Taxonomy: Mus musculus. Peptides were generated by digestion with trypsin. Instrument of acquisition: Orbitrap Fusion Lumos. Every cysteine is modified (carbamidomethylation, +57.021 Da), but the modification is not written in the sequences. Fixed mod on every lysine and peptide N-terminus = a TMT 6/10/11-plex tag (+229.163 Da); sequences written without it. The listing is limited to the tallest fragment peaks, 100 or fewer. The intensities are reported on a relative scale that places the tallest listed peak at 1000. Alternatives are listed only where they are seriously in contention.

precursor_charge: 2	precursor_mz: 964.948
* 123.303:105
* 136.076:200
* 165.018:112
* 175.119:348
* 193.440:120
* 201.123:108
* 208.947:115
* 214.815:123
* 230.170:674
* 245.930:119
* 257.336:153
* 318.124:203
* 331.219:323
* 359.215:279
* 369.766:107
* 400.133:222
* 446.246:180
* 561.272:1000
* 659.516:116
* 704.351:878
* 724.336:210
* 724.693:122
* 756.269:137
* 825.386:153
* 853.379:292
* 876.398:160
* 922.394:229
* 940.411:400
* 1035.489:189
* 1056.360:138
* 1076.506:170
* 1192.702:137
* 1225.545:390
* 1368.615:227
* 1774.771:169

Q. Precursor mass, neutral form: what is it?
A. 1927.881 Da, which is the difference m/z − 1.00728 multiplied by 2.

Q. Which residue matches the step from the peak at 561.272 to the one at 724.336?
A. The distance between the peaks is 163.064, which fits the residue mass of tyrosine (Y), 163.063.

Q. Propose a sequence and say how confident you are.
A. ESDYESIGDLQQCR - firm, 99%

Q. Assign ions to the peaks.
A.
imm Y: 136.076
y1: 175.119
int SI: 201.123
tag ion: 230.170
y2-NH3: 318.124
a1: 331.219
b1: 359.215
b2: 446.246
b3: 561.272
y5: 704.351
b4: 724.336
a5: 825.386
b5: 853.379
y7: 876.398
b6-H2O: 922.394
b6: 940.411
b7-H2O: 1035.489
b9: 1225.545
y11: 1368.615

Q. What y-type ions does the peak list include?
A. y1, y5, y7 and y11.

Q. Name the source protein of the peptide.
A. Phosphoprotein associated with glycosphingolipid-enriched microdomains 1 (Pag1, Q3U1F9), residues 411 to 424.

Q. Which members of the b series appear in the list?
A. b1, b2, b3, b4, b5, b6 and b9.

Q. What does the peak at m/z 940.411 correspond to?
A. Peak at m/z 940.411, assigned b6: the first 6 residues (ESDYES), charge 1+.